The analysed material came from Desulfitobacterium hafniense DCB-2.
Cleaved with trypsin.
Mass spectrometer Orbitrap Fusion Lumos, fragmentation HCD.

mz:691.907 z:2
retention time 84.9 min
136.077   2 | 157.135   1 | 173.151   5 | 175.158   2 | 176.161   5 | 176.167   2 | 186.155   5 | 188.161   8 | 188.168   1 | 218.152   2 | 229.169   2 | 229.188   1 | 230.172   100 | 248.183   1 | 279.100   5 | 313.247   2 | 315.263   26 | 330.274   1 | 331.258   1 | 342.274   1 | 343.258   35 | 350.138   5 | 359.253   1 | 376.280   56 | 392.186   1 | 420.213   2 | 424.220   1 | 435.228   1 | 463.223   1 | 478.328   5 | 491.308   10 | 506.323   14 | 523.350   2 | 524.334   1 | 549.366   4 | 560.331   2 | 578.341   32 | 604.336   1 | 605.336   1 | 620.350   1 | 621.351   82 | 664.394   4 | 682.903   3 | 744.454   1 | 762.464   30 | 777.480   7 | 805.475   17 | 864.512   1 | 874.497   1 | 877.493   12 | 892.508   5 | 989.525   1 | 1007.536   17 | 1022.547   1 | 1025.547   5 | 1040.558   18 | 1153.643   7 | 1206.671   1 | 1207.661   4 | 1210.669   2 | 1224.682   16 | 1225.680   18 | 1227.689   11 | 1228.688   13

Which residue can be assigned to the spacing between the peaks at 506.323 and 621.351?
Subtraction gives 115.028, which matches the residue mass of aspartate (D) (115.027).

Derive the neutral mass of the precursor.
Neutral mass: 1381.799 Da; formula: (m/z − 1.00728) × 2.

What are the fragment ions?
376.28: y_1; 491.31: y_2; 578.34: y_3; 762.46: y_5; 877.49: y_6; 1040.56: y_7; 343.26: b_1; 506.32: b_2; 621.35: b_3; 805.48: b_5; 892.51: b_6; 1007.54: b_7; 359.25: y_1-NH3; 560.33: y_3-H2O; 744.45: y_5-H2O; 1022.55: y_7-H2O; 874.50: b_6-H2O; 989.53: b_7-H2O; 315.26: a_1; 478.33: a_2; 777.48: a_5; 864.51: a_6; 682.90: parent-H2O(2+); 279.10: internal YD; 350.14: internal YDA; 463.22: internal YDAI; 136.08: immonium Y; 230.17: intact tag

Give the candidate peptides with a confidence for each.
(tmt)-LYDAISDK(tmt), firm

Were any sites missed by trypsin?
No site was missed.

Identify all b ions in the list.
b1, b2, b3, b5, b6 and b7.